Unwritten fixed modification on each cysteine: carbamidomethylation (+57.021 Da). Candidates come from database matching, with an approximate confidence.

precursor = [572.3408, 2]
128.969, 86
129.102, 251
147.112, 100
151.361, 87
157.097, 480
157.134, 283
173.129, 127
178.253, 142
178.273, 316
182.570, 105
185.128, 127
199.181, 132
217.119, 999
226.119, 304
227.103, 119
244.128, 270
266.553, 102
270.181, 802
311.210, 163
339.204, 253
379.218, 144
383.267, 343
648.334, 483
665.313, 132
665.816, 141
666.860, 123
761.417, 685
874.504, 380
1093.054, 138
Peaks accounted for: 129.10 is a1 | 147.11 is y1 | 157.10 is b1 | 226.12 is int SVG-H2O | 244.13 is int SVG | 270.18 is b2 | 383.27 is b3 | 648.33 is y7 | 761.42 is y8 | 874.50 is y9
Assignment: (carb)-LLIIGNSSVGK
Reliability: outside chance
Lower-ranked matches: (carb)-ILIIGNSSVGK (outside chance); (carb)-LLLIGNSSVGK (outside chance)
The sequence fits with Ile and with Leu.
Measured neutral mass: 1142.667 Da

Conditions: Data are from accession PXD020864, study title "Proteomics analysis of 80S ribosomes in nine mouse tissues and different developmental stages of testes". This one is from Mus musculus. Sample details: material: brain; time: adult; extract: 80S ribosome (monosome) proteins. Proteolysis was carried out with trypsin. Instrument and fragmentation method: Orbitrap Fusion Lumos, HCD.